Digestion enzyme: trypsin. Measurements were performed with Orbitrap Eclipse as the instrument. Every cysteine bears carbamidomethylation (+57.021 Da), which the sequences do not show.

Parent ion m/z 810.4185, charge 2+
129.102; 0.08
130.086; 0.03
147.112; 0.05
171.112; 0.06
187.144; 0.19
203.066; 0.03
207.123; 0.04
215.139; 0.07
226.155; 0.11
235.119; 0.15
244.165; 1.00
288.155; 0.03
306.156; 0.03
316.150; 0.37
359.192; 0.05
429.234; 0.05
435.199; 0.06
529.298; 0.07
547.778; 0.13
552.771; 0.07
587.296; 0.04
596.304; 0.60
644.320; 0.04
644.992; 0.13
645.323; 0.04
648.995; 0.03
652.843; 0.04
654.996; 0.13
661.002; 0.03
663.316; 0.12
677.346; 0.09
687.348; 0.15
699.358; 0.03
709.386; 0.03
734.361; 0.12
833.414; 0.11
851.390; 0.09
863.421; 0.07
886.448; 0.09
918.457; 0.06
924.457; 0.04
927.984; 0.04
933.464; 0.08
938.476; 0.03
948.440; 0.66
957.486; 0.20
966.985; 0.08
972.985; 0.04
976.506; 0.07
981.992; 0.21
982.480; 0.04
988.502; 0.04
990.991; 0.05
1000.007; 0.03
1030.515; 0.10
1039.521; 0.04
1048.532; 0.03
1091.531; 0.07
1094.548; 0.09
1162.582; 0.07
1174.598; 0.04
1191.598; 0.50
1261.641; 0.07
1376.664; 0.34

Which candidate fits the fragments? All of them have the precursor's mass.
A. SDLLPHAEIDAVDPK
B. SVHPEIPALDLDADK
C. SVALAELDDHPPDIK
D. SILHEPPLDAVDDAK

A

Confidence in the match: very high
Labelled peaks: 129.10 -> y1-H2O, 130.09 -> y1-NH3, 147.11 -> y1, 171.11 -> int AV, 203.07 -> b2, 207.12 -> int PH-CO, 226.16 -> y2-H2O, 235.12 -> int PH, 244.17 -> y2, 288.16 -> a3, 306.16 -> int PHA, 316.15 -> b3, 359.19 -> y3, 429.23 -> b4, 435.20 -> int PHAE, 529.30 -> y5, 547.78 -> y10²⁺, 587.30 -> y11-H2O²⁺, 596.30 -> y11²⁺, 644.32 -> y6, 652.84 -> y12²⁺, 709.39 -> y13²⁺, 863.42 -> b8, 886.45 -> y8, 957.49 -> y9, 976.51 -> b9, 1091.53 -> b10, 1094.55 -> y10, 1162.58 -> b11, 1191.60 -> y11, 1261.64 -> b12, 1376.66 -> b13